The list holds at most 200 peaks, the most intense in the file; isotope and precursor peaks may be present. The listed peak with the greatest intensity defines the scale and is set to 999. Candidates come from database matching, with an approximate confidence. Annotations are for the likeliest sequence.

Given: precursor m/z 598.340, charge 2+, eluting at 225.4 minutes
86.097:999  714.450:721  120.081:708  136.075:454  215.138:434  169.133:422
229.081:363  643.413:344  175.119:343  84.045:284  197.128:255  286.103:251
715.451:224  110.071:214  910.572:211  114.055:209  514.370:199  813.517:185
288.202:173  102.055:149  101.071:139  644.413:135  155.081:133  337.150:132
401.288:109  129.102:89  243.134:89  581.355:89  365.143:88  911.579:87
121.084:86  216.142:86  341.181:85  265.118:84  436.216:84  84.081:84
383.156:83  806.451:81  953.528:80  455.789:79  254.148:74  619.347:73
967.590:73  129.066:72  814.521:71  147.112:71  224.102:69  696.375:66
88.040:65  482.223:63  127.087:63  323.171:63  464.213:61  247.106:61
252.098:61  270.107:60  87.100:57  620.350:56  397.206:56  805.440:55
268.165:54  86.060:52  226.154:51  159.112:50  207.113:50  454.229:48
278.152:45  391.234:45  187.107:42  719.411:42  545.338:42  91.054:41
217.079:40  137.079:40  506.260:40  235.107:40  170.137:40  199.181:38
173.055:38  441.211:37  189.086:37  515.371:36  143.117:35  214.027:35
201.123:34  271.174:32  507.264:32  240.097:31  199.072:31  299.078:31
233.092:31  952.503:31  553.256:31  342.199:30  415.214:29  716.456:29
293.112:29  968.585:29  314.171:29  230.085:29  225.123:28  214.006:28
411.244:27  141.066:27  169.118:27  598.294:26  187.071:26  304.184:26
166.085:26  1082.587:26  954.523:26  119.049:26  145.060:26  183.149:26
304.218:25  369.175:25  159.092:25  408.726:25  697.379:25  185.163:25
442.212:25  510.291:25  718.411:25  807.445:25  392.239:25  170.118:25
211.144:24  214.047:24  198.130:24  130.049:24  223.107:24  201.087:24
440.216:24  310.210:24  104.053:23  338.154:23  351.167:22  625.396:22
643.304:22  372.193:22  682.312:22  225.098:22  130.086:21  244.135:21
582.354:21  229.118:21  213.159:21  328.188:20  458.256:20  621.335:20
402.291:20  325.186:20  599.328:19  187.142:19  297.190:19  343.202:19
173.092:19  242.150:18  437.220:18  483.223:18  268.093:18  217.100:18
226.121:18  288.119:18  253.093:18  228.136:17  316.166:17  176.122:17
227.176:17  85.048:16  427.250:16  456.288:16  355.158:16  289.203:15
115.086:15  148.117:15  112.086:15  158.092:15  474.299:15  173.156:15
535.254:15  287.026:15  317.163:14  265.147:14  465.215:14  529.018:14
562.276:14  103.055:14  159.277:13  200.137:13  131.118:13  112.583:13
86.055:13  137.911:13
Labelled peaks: 84.05 is Imm-E-H2O; 85.05 is Imm-E-H2O 13C; 86.06 is a1; 86.10 is Imm-L/I; 87.10 is Imm-L/I 13C; 88.04 is Imm-D; 102.06 is Imm-E; 112.09 is Imm-R-NH3; 114.06 is b1; 127.09 is internal GP-CO; 145.06 is internal DG-CO; 155.08 is internal GP; 158.09 is y1-NH3; 169.13 is internal PV-CO; 170.14 is internal PV-CO 13C; 173.06 is internal DG; 175.12 is y1; 176.12 is y1 13C; 197.13 is internal PV; 198.13 is internal PV 13C; 199.18 is internal LL-CO; 201.09 is a2; 215.14 is internal EL-CO; 216.14 is internal EL-CO 13C; 225.12 is internal EL-H2O; 227.18 is internal LL; 229.08 is b2; 230.09 is b2 13C; 243.13 is internal EL; 244.14 is internal EL 13C; 254.15 is internal GPV; 268.09 is b3-H2O; 268.17 is internal PVA; 270.11 is internal DGP; 271.17 is y2-NH3; 286.10 is b3; 288.20 is y2; 289.20 is y2 13C; 314.17 is internal AEL; 325.19 is internal GPVA; 355.16 is a4; 365.14 is b4-H2O; 369.18 is internal DGPV; 383.16 is b4; 397.21 is internal PVAE; 401.29 is y3; 402.29 is y3 13C; 454.23 is a5; 455.79 is y8++; 456.29 is y8++ 13C; 464.21 is b5-H2O; 465.22 is b5-H2O 13C; 482.22 is b5; 483.22 is b5 13C; 510.29 is internal PVAEL; 514.37 is y4; 515.37 is y4 13C; 535.25 is b6-H2O; 553.26 is b6; 625.40 is y5-H2O; 643.41 is y5; 644.41 is y5 13C; 714.45 is y6; 715.45 is y6 13C; 716.46 is y6 13C2; 813.52 is y7; 814.52 is y7 13C; 910.57 is y8; 911.58 is y8 13C; 967.59 is y9; 968.59 is y9 13C
Sequence: (ac)-ADGPVAELLLR (0.99)
Calculated monoisotopic mass: 1194.6608 Da | Share of listed intensity explained: 60% | Cleavages seen: 10 of 10 | From protein: Phenylalanine--tRNA ligase alpha subunit (FARSA, U3B9Z7) | Location: 2-12 | Protein's organism: Callithrix jacchus | Precursor neutral mass: 1194.665 Da

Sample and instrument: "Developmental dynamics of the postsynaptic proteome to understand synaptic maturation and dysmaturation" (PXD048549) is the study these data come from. The study's record names Callithrix jacchus and Mus musculus. The sample: health: normal; time: adult; extract: postsynaptic density fraction. Proteolysis: trypsin. MS2 spectra: HCD, acquired on Q Exactive HF-X.